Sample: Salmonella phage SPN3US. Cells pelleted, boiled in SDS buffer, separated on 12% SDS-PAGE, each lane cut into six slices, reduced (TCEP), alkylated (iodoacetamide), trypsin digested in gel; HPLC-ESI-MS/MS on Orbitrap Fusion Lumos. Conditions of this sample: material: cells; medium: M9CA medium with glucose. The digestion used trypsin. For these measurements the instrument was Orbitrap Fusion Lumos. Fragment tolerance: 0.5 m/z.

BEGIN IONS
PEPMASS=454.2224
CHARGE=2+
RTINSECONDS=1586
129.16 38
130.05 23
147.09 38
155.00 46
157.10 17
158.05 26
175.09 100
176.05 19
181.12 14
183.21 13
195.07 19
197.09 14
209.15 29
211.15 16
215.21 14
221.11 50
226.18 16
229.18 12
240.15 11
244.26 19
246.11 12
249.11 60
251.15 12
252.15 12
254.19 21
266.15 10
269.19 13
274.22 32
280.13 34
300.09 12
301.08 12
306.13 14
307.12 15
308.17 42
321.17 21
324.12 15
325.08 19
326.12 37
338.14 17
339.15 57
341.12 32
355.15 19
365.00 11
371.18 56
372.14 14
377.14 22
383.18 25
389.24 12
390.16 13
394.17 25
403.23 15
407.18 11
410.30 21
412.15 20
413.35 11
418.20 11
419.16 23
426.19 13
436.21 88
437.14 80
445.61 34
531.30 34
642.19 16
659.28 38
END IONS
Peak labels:
  175.09 y1 +R
  274.22 y2 +V
  403.23 y3 +E
  531.30 y4 +Q
  266.15 y4++
  659.28 y5 +Q
  249.11 b2 +[-17.0265]-QH
  377.14 b3 +Q
  157.10 y1-H2O
  158.05 y1-NH3
  221.11 a2
  445.61 prec-H2O++
Ranking:
- [-17.0265]-QHQQEVR [0.99]
PTMs: cyclisation to pyroglutamate on the N-terminus | Chemical formula: C37H58N14O13 | Calculated monoisotopic mass: 906.4308 Da | Precursor error: -0.6 ppm | Explained intensity: 27% | Bonds covered: 5 of 6 | Measured neutral mass: 906.430 Da